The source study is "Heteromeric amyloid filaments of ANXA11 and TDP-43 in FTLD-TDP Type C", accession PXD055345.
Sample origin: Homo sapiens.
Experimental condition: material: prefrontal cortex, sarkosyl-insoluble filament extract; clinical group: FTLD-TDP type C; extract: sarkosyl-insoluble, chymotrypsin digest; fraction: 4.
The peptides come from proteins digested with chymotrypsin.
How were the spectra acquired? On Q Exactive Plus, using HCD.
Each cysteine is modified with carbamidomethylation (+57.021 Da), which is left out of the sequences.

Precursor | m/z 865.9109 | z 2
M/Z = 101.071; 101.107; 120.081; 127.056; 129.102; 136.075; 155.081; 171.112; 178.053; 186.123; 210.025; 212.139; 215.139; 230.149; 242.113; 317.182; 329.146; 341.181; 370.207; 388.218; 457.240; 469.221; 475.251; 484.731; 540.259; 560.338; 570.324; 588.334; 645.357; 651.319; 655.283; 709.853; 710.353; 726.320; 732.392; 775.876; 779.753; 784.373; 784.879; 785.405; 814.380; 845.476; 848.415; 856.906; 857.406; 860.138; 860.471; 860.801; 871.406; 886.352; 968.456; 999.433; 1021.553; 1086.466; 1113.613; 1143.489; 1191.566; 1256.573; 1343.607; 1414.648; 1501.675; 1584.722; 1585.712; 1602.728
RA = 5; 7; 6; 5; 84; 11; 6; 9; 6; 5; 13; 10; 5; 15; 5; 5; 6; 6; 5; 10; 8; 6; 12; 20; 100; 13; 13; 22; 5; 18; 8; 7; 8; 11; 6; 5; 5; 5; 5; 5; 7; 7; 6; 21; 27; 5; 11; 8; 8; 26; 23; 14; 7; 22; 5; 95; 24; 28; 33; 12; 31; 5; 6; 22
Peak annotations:
y3+ +RMY	469.221
y4+ +A	540.259
y5+ +D	655.283
y6+ +A	726.320
y7+ +C	886.352
y8+ +L	999.433
y9+ +S	1086.466
y10+ +G	1143.489
y11+ +I	1256.573
y12+ +S	1343.607
y13+ +A	1414.648
y14+ +S	1501.675
y15+ +T	1602.728
b2+ +KT	230.149
b3+ +S	317.182
b4+ +A	388.218
b5+ +S	475.251
b6+ +I	588.334
b7+ +G	645.357
b8+ +S	732.392
b9+ +L	845.476
b12+ +CAD	1191.566
b14++ +AR	709.853
y15-H2O+	1584.722
y15-NH3+	1585.712
b2-H2O+	212.139
b4-H2O+	370.207
b5-H2O+	457.240
b6-H2O+	570.324
a1+	101.107
a6+	560.338
precursor-H2O++	856.906
precursor-NH3++	857.406
IG internal	171.112
imm Y	136.075
b14++ isotope	710.353
Sequence: KTSASIGSLCADARMY (almost certain)
Mods: only the fixed ones
Explained intensity: 69%
Bonds covered: 14 of 15
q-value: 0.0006
Protein: Myelin proteolipid protein (PLP1, P60201)
Protein positions: 192-207
Taxon: Homo sapiens
Neutral mass: 1729.807 Da
Cleavage: one end was not made by the enzyme